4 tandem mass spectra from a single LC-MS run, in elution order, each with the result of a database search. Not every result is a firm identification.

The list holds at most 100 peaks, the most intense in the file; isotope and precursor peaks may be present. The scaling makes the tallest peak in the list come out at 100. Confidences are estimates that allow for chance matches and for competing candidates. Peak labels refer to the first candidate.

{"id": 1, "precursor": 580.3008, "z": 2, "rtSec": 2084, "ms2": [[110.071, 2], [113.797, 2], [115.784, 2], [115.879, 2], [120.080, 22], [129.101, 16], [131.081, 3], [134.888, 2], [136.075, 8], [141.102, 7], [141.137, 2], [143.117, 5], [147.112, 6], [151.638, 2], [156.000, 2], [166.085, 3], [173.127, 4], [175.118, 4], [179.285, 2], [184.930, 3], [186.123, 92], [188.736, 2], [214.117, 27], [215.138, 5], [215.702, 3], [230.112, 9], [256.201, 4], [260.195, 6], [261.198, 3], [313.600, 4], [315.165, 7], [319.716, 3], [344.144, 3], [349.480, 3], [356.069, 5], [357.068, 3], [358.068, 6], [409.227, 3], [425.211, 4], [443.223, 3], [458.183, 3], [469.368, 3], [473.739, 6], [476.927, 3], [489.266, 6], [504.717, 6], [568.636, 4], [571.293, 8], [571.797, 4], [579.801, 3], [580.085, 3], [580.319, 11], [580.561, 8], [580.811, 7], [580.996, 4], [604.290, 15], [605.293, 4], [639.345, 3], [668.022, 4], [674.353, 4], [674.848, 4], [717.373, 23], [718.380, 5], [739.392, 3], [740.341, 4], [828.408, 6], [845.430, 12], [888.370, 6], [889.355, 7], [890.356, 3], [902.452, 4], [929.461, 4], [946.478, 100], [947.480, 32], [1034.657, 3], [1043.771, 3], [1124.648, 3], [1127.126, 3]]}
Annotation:
129.101,y1-H2O
147.112,y1
186.123,a2
214.117,b2
230.112,TQ internal
260.195,y2
315.165,b3
425.211,b4-H2O
443.223,b4
458.183,IDND internal
473.739,y8++
489.266,y4
571.293,p-H2O++
571.797,p-H2O++ M+1
604.290,y5
605.293,y5 M+1
717.373,y6
718.380,y6 M+1
828.408,y7-NH3
845.430,y7
929.461,y8-NH3
946.478,y8
947.480,y8 M+1
Peptide matches:
- (+57.02)-GVTQIDNDLK, more likely than not, 65%

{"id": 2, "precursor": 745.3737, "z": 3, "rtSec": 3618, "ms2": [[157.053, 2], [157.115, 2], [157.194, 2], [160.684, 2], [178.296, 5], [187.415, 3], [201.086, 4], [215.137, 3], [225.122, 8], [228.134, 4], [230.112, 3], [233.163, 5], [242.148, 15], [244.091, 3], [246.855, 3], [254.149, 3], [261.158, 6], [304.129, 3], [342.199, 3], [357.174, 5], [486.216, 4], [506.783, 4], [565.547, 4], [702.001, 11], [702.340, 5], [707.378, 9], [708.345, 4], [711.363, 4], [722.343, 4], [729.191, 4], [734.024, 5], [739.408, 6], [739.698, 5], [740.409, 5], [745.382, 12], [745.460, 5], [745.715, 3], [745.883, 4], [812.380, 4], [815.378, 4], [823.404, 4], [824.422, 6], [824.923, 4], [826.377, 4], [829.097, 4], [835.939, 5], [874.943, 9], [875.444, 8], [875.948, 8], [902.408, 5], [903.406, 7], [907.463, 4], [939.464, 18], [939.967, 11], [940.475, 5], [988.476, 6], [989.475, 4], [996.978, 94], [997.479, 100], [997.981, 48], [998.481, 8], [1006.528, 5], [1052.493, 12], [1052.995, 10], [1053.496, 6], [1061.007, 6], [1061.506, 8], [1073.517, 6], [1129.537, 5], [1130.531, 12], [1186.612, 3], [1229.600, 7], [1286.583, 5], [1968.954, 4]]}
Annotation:
201.086,EA internal
225.122,b2-NH3
228.134,NL internal
242.148,b2
244.091,QD internal
357.174,b3
486.216,b4
707.378,y6
739.698,p-NH3+++
812.380,b14-H2O++
824.422,y14++
824.923,y14++ M+1
874.943,y15++
875.444,y15++ M+1
875.948,y15++ M+2
939.464,y16++
939.967,y16++ M+1
940.475,y16++ M+2
996.978,y17++
997.479,y17++ M+1
997.981,y17++ M+2
998.481,y17++ M+3
1052.493,y18-NH3++
1052.995,y18-NH3++ M+1
1053.496,y18-NH3++ M+2
1061.007,y18++
1061.506,y18++ M+1
Peptide matches:
- LQDETNLRLEAEN(+0.98)NLAAYR, about even, 60%
- LQDETN(+0.98)LRLEAENNLAAYR, less likely, 20%

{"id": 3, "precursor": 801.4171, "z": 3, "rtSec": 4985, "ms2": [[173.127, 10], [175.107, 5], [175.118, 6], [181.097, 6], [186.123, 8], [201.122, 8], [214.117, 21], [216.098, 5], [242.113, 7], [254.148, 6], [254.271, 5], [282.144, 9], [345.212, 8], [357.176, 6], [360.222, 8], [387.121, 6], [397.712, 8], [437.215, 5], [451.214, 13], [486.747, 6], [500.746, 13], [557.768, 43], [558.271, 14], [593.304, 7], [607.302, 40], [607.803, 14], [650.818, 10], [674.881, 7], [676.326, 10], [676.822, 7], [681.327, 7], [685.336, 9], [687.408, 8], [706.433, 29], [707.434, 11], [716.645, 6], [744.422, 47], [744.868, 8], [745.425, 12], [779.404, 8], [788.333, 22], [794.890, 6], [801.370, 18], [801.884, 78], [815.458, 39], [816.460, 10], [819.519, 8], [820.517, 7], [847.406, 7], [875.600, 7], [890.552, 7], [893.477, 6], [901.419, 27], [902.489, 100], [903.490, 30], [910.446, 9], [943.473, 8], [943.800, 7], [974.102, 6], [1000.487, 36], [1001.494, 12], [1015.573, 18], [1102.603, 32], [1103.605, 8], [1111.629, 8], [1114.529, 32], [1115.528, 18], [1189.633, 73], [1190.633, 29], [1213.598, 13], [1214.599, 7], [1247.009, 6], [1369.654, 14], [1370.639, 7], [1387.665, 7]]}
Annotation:
186.123,VN-CO internal
201.122,y2-NH3
214.117,VN internal
216.098,SAG internal
360.222,y4
451.214,b7++
500.746,b8++
557.768,b9++
558.271,b9++ M+1
607.302,b10++
607.803,b10++ M+1
650.818,b11++
744.422,y8
745.425,y8 M+1
788.333,b6
815.458,y9
816.460,y9 M+1
901.419,b7
902.489,y10
903.490,y10 M+1
1000.487,b8
1001.494,b8 M+1
1015.573,y11
1102.603,y12
1103.605,y12 M+1
1114.529,b9
1115.528,b9 M+1
1189.633,y13
1190.633,y13 M+1
1213.598,b10
1214.599,b10 M+1
1369.654,b12-H2O
1370.639,b12-NH3
1387.665,b12
Peptide matches:
- THC(+57.02)P(+15.99)IYLVNVSSISAGDVIAAAK, about even, 50%
- TH(+15.99)C(+57.02)PIYLVNVSSISAGDVIAAAK, less likely, 25%

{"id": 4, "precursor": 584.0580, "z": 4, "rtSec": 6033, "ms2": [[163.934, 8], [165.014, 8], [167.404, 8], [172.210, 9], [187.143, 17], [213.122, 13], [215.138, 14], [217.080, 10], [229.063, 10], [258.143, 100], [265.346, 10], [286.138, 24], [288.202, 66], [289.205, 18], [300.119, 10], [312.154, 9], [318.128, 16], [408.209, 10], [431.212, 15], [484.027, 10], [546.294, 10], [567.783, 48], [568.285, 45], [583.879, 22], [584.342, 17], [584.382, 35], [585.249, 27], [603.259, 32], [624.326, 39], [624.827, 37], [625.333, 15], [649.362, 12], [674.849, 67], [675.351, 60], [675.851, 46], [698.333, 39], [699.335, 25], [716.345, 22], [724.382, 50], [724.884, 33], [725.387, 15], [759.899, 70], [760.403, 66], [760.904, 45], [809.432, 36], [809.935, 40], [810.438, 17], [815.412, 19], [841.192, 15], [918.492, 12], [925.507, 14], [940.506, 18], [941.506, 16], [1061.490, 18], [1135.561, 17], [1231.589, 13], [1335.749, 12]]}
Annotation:
187.143,IT-CO internal
215.138,IT internal
217.080,TD internal
258.143,a2
286.138,b2
288.202,y2
289.205,y2 M+1
300.119,TDT-H2O internal
318.128,TDT internal
431.212,ITDT internal
567.783,y10++
568.285,y10++ M+1
603.259,b5
624.326,y11++
624.827,y11++ M+1
625.333,y11++ M+2
674.849,y12++
675.351,y12++ M+1
675.851,y12++ M+2
698.333,b6-H2O
699.335,b6-H2O M+1
716.345,b6
724.382,y13++
724.884,y13++ M+1
725.387,y13++ M+2
759.899,y14++
760.403,y14++ M+1
760.904,y14++ M+2
809.432,y15++
809.935,y15++ M+1
810.438,y15++ M+2
815.412,b7
918.492,y8
Peptide matches:
- D(+57.02)ITDTLVAVTISEGAHHLDLR, about even, 40%
- (+57.02)-DITDTLVAVTISEGAHHLDLR, less likely, 10%
- DITD(+57.02)TLVAVTISEGAHHLDLR, less likely, 10%

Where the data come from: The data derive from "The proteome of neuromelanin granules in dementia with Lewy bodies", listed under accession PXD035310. Sample species: Homo sapiens. The peptides result from digestion with trypsin. The fragmentation method was HCD, and the measurements were made on Orbitrap Fusion Lumos.